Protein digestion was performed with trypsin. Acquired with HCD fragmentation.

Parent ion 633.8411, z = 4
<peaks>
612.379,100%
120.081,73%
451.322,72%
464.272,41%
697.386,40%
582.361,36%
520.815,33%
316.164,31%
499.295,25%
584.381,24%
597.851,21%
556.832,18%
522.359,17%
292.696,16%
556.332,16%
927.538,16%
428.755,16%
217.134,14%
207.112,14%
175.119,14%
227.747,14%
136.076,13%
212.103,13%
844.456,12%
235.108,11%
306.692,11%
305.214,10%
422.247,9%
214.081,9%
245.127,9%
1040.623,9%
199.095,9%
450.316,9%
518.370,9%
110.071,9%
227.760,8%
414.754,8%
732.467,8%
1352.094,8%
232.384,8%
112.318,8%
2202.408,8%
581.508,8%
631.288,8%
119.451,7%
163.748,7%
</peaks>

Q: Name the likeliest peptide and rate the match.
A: (tmtpro)-HGIPFALATSSGSASFDMK(tmtpro) (0.99)

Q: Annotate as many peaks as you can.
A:
110.071 Imm-H
120.081 Imm-F
207.112 SF-CO internal
217.134 PF-CO internal
235.108 SF internal
245.127 PF internal
305.214 cleaved tag
306.692 b3^2+
316.164 PFA internal
428.755 b5^2+
451.322 y1
464.272 b6^2+
499.295 b2
520.815 b7^2+
556.332 b8^2+
556.832 b8^2+ iso1
582.361 y2
584.381 a3
597.851 b9-H2O^2+
612.379 b3
697.386 y3
844.456 y4
927.538 b6
1040.623 b7

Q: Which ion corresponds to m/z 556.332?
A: The peak at m/z 556.332 is assigned to b8^2+, which represents the first 8 residues (HGIPFALA), charge 2+.

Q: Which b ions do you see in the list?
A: b2, b3, b5, b6, b7 and b8.

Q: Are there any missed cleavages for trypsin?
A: No, none.